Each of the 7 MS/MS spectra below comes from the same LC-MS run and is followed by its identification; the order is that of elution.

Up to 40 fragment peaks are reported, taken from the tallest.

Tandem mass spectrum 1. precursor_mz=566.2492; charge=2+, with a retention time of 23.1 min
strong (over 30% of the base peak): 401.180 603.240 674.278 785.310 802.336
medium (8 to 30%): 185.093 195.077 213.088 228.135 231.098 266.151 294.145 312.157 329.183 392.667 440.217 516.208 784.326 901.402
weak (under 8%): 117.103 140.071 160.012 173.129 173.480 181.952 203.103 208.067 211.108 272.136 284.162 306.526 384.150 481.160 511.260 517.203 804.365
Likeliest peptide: ETVQASDED(-18.01)R
P(correct): 85%
Next best: none of these, probability 15%
Error: -0.1 ppm
Cleavages seen: 7 of 9
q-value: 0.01
Protein match: Paramyosin (MEDL_24660, A0A8S3RM96)
Protein positions: 776-785
Precursor neutral mass: 1130.484 Da
Fragment assignments: 272.14 y2 +D(-18.01)R; 401.18 y3 +E; 516.21 y4 +D; 603.24 y5 +S; 674.28 y6 +A; 802.34 y7 +Q; 901.40 y8 +V; 231.10 b2 +ET; 384.15 y3-NH3; 784.33 y7-H2O; 785.31 y7-NH3; 392.67 y7-H2O++; 213.09 b2-H2O; 312.16 b3-H2O; 440.22 b4-H2O; 203.10 a2; 228.14 internal VQ; 329.18 internal TVQ

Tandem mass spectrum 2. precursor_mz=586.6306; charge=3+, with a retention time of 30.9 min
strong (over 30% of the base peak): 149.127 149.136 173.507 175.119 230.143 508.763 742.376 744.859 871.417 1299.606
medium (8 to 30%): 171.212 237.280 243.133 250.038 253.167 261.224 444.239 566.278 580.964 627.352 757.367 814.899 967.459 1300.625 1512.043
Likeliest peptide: IRDLEN(+0.98)ELEADQRR
P(correct): 90%
Error: -0.2 ppm
Cleavages seen: 6 of 13
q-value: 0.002
Protein match: Paramyosin (MEDL_24660, A0A8S3RM96)
Protein positions: 746-759
Precursor neutral mass: 1756.870 Da
Fragment assignments: 175.12 y1 +R; 230.14 y3++ +QR; 444.24 y7++; 508.76 y8++ +E; 566.28 y9++ +N(+0.98); 744.86 y12++ +DLE; 627.35 b5; 742.38 b6 +N(+0.98); 871.42 b7 +E; 1299.61 b11; 757.37 y6-NH3; 253.17 b2-NH3; 580.96 precursor-NH3+++; 243.13 internal LE

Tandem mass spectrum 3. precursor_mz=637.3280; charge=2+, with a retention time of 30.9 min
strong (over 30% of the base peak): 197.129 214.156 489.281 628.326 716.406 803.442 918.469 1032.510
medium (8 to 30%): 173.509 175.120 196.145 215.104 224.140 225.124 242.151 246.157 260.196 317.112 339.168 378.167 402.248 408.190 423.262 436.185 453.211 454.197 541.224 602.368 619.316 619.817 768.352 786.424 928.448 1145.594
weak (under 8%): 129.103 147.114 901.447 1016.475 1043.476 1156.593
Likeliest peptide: QLNDSNLSK(+27.99)AR
P(correct): 90%
Error: -0.6 ppm
Cleavages seen: 10 of 10
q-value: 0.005
Protein match: Paramyosin (MEDL_24660, A0A8S3RM96)
Protein positions: 195-205
Precursor neutral mass: 1272.641 Da
Fragment assignments: 175.12 y1 +R; 246.16 y2 +A; 402.25 y3 +K(+27.99); 489.28 y4 +S; 602.37 y5 +L; 716.41 y6 +N; 803.44 y7 +S; 918.47 y8 +D; 1032.51 y9 +N; 1145.59 y10 +L; 242.15 b2 +QL; 901.45 y8-NH3; 224.14 b2-H2O; 225.12 b2-NH3; 339.17 b3-NH3; 453.21 b4-H2O; 454.20 b4-NH3; 541.22 b5-NH3; 768.35 b7-NH3; 214.16 a2; 628.33 precursor-H2O++; 317.11 internal NDS

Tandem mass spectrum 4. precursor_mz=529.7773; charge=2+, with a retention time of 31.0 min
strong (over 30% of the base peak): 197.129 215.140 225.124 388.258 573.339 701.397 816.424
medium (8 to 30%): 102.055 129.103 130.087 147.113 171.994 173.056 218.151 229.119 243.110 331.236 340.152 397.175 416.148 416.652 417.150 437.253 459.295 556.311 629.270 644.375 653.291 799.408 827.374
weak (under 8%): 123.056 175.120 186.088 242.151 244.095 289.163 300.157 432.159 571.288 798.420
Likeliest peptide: ELDGANAGLAK
P(correct): 99%
Error: -0.3 ppm
Cleavages seen: 9 of 10
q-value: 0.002
Protein match: Paramyosin (MEDL_24660, A0A8S3RM96)
Protein positions: 219-229
Precursor neutral mass: 1057.540 Da
Specificity: one end was not made by the enzyme
Fragment assignments: 147.11 y1 +K; 218.15 y2 +A; 331.24 y3 +L; 388.26 y4 +G; 459.30 y5 +A; 573.34 y6 +N; 644.38 y7 +A; 701.40 y8 +G; 816.42 y9 +D; 129.10 y1-H2O; 130.09 y1-NH3; 556.31 y6-NH3; 798.42 y9-H2O; 225.12 b2-H2O; 340.15 b3-H2O; 397.18 b4-H2O; 653.29 b7-H2O; 102.06 a1; 215.14 a2; 173.06 internal DG; 186.09 internal AN; 229.12 internal LD; 242.15 internal AGL; 243.11 internal GAN; 244.10 internal DGA

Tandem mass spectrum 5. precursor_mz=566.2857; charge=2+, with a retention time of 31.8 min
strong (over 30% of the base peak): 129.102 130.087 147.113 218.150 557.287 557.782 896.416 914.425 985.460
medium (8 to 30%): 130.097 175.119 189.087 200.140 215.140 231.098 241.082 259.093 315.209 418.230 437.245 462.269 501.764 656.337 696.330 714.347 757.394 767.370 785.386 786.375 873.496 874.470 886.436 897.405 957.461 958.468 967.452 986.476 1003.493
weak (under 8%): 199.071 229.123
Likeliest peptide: EEALRDAEAK
P(correct): 99%
Error: +0.1 ppm
Cleavages seen: 6 of 9
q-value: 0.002
Protein match: Paramyosin (MEDL_24660, A0A8S3RM96)
Protein positions: 474-483
Precursor neutral mass: 1130.557 Da
Specificity: one end was not made by the enzyme
Fragment assignments: 147.11 y1 +K; 218.15 y2 +A; 418.23 y4 +AE; 437.25 y8++; 501.76 y9++ +E; 259.09 b2 +EE; 714.35 b6; 785.39 b7 +A; 914.43 b8 +E; 985.46 b9 +A; 129.10 y1-H2O; 130.09 y1-NH3; 200.14 y2-H2O; 241.08 b2-H2O; 696.33 b6-H2O; 767.37 b7-H2O; 896.42 b8-H2O; 897.41 b8-NH3; 967.45 b9-H2O; 231.10 a2; 957.46 a9; 557.29 precursor-H2O++; 958.47 a9 isotope

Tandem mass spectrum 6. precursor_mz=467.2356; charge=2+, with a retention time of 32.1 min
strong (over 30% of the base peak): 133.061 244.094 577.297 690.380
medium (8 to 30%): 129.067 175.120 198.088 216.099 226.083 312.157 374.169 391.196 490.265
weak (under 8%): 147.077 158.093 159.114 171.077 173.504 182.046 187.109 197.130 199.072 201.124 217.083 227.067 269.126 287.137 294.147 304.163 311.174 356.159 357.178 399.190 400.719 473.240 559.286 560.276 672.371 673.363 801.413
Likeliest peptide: N(+0.98)QLSVSER
P(correct): 85%
Next best: NQ(+0.98)LSVSER, probability 15%
These differ only in where the modification sits.
Error: +0.3 ppm
Cleavages seen: 6 of 7
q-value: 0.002
Protein match: Paramyosin (MEDL_24660, A0A8S3RM96)
Protein positions: 596-603
Precursor neutral mass: 932.457 Da
Fragment assignments (best match): 175.12 y1 +R; 304.16 y2 +E; 391.20 y3 +S; 490.27 y4 +V; 577.30 y5 +S; 690.38 y6 +L; 244.09 b2 +N(+0.98)Q; 357.18 b3 +L; 158.09 y1-NH3; 287.14 y2-NH3; 374.17 y3-NH3; 473.24 y4-NH3; 559.29 y5-H2O; 560.28 y5-NH3; 672.37 y6-H2O; 801.41 y7-NH3; 400.72 y7-H2O++; 226.08 b2-H2O; 227.07 b2-NH3; 216.10 a2; 159.11 internal SV-CO; 187.11 internal SV; 199.07 internal SE-H2O; 201.12 internal LS; 217.08 internal SE

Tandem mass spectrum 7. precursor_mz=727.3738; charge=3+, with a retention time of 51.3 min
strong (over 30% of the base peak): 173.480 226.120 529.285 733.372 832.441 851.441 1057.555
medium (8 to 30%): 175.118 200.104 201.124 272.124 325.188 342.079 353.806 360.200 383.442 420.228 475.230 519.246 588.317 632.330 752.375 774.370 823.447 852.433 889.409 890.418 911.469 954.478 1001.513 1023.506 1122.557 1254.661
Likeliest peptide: AAEPPPQFQGVPQVTLEEGGK with an M+1 precursor
P(correct): 90%
Cleavages seen: 7 of 20
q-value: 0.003
Protein match: Twitchin (MEDL_6078, A0A8S3Q6B2)
Protein positions: 518-538
Precursor neutral mass: 2179.100 Da (M+1 peak)
Fragment assignments: 519.25 y5; 632.33 y6 +L; 733.37 y7 +T; 832.44 y8 +V; 1057.56 y10 +PQ; 529.29 y10++; 954.48 y18++; 272.12 b3 +AAE; 1023.51 b10; 1122.56 b11 +V; 201.12 internal VT; 226.12 internal PQ; 325.19 internal VPQ; 420.23 internal PPPQ

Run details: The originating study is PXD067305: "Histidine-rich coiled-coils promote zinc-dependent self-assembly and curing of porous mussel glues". Species sampled: Mytilus edulis. The protein sample was treated with trypsin for digestion. What were the spectra measured on? Orbitrap Fusion.